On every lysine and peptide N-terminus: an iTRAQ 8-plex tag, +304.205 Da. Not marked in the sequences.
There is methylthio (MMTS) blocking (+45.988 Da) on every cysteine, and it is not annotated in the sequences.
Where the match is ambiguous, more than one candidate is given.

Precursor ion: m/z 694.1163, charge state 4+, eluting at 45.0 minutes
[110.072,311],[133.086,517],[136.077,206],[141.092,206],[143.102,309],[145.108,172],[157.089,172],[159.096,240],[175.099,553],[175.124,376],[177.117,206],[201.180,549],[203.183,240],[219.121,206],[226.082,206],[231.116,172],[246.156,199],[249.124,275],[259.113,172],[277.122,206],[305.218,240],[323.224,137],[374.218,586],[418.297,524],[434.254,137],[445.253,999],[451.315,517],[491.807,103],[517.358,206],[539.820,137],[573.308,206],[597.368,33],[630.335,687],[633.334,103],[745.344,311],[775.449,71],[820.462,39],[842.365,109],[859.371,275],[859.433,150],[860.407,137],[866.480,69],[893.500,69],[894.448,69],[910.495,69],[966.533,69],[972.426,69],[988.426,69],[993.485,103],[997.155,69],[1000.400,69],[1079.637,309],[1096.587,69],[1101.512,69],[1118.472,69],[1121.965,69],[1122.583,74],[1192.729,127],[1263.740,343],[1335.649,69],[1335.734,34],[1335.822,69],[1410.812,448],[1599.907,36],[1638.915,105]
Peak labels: y2 +AR 246.156 | y4 +GA 374.218 | y5 +A 445.253 | y6 +Q 573.308 | y7 +G 630.335 | y8 +D 745.344 | y10 +EN 988.426 | b1 +L 418.297 | b2 +V 517.358 | b7 1079.637 | b8 +I 1192.729 | b9 +A 1263.740 | b10 +F 1410.812 | b12 +VE 1638.915 | b13++ +F 893.500 | y9-NH3 842.365 | y11-NH3 1118.472 | H immonium 110.072
Top candidate: LVPGRHDIAFVEFENDGQAGAAR
How sure: 99%
Modified residues: only the fixed ones | Elemental formula: C115[13C]7H189N36[15N]O37 | Share of listed intensity explained: 41% | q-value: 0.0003 | Source protein: U2 small nuclear ribonucleoprotein B'' (SNRPB2, P08579) | Order not fixed by the main ion series: P3-D7, V11-E12, E14-N15, G20-A21, A22-R23

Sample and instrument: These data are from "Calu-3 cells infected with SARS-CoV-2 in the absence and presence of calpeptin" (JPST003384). The analysed material came from Homo sapiens. Sample details: strain: Calu-3; material: cells. enzyme=trypsin. Recorded on TripleTOF 5600.